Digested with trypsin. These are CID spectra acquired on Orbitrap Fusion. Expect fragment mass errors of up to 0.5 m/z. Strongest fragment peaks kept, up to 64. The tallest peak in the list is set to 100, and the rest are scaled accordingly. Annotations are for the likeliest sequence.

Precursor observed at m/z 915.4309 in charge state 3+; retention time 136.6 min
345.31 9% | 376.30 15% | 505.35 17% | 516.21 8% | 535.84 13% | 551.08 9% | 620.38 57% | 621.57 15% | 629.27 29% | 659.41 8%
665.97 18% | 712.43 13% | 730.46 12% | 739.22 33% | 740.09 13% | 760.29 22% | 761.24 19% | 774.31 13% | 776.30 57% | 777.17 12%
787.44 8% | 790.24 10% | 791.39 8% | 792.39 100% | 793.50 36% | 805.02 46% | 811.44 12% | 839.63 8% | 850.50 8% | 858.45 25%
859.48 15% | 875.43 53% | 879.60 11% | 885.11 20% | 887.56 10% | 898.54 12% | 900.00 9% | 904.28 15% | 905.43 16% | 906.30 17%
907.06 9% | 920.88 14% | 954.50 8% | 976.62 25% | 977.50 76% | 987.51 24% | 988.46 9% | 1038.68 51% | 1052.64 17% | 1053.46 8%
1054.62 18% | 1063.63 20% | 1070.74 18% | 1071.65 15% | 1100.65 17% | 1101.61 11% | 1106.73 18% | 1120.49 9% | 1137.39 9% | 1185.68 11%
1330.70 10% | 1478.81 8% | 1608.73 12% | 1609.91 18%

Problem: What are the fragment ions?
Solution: y1 = 376.30 | y2 = 505.35 | y3 = 620.38 | y5 = 792.39 | y6 = 905.43 | y7 = 976.62 | y13 2+ = 879.60 | b4 = 659.41 | b5 = 787.44 | b6 = 858.45 | b7 = 987.51 | b10 = 1330.70 | b10 2+ = 665.97 | b11 2+ = 739.22 | b12 = 1608.73 | b12 2+ = 805.02 | b13 2+ = 885.11 | b14 2+ = 920.88 | b18 2+ = 1120.49 | y6-H2O = 887.56 | b11-H2O 2+ = 730.46 | y17 2+ or b8 = 1100.65 | y3 iso1 = 621.57 | y5 iso1 = 793.50 | b6 iso1 = 859.48 | b7 iso1 = 988.46

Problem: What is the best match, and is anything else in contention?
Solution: [+229.1629]-SVENQAELDDFMC[+57.0215]ALDGDEK[+229.1629]
Chance of being right: 99%
Lower-ranked matches: -

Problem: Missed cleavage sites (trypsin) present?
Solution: No.

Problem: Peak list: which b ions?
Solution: b4, b5, b6, b7, b10, b11, b12, b13, b14 and b18.

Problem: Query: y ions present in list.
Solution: y1, y2, y3, y5, y6, y7 and y13.

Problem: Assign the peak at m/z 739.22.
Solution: m/z 739.22 = b11 2+; the first 11 residues (SVENQAELDDF), charge 2+.